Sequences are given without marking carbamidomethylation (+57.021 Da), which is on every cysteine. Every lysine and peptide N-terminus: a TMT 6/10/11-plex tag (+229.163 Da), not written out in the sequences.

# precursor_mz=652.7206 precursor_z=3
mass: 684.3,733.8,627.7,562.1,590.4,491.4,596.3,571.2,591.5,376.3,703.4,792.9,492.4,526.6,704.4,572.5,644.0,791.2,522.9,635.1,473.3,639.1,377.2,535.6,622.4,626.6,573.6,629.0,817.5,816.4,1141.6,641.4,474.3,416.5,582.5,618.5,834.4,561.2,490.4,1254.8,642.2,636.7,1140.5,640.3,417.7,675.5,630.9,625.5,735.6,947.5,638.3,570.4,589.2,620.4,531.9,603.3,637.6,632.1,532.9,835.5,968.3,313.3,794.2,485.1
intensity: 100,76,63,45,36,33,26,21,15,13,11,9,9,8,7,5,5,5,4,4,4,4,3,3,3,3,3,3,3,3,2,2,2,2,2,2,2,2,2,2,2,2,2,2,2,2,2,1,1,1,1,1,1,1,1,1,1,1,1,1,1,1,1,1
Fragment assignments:
mz,ion
684.3,b10^2+
733.8,b11^2+
627.7,b9^2+
562.1,b8-H2O^2+
590.4,y3
491.4,y2
571.2,b8^2+
591.5,y3 iso1
376.3,y1
703.4,y4
492.4,y2 iso1
572.5,y3-H2O
791.2,b12^2+
473.3,y2-H2O
377.2,y1 iso1
535.6,b7^2+
816.4,y5
Rank 1: VSEYFLTALIVDK (0.90)
Modified residues: only the fixed ones
Matched intensity: 77%
Bond coverage: 6 of 12
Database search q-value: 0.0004

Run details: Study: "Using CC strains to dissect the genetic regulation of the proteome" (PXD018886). The sample is from Mus musculus. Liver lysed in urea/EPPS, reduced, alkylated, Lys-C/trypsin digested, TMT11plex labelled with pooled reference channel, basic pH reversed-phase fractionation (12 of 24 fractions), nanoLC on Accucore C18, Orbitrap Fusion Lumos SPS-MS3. Experimental condition: material: liver; strain: Collaborative Cross inbred strains (mixed); mixed: 10 Collaborative Cross mice of both sexes plus pooled reference channel. Protein digestion was performed with trypsin. Instrument: Orbitrap Fusion Lumos; fragmentation: CID. MS2 resolution: low (0.5 m/z tolerance).